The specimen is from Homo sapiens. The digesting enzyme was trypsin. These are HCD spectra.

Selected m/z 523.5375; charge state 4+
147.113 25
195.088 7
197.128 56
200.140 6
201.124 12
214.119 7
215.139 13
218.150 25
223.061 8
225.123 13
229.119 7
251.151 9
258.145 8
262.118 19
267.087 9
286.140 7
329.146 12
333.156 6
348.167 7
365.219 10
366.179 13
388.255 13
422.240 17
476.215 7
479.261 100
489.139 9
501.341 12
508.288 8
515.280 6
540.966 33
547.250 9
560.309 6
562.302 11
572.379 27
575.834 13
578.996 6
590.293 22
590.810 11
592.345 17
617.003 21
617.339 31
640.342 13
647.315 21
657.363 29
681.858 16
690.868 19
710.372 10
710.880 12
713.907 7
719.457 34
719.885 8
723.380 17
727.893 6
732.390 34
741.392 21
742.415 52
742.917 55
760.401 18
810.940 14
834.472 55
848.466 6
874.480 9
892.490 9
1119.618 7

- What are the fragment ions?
  147.11 [y1 +K]; 218.15 [y2 +A]; 365.22 [y3 +F]; 422.24 [y4 +G]; 479.26 [y5 +G]; 592.35 [y6 +L]; 575.83 [y11(2+)]; 657.36 [y12(2+) +Y]; 713.91 [y13(2+) +L]; 742.42 [y14(2+) +G]; 810.94 [y15(2+) +H]; 540.97 [y15(3+)]; 617.00 [y17(3+) +DL]; 200.14 [y2-H2O]; 201.12 [y2-NH3]; 225.12 [b2-H2O]; 590.29 [b5-H2O]; 647.32 [b6-H2O]; 760.40 [b7-H2O]; 590.81 [b10-H2O(2+)]; 640.34 [b11-H2O(2+)]; 690.87 [b12-H2O(2+)]; 741.39 [b13-H2O(2+)]; 215.14 [a2]; 195.09 [int. HG]; 229.12 [int. LD]; 251.15 [int. LH]; 262.12 [int. GGF]; 333.16 [int. GGFA]; 366.18 [int. DLH]; 617.34 [y17(3+) M+1]; 742.92 [y14(2+) M+1]

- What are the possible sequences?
  ELDLHGLYTRVTTLGGFAK
Confidence in the match: 99%
Competing matches: -

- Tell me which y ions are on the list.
  y1, y2, y3, y4, y5, y6, y11, y12, y13, y14, y15 and y17.

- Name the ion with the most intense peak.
  The peak at m/z 479.261 belongs to y5, i.e. the last 5 residues (GGFAK), charge 1+.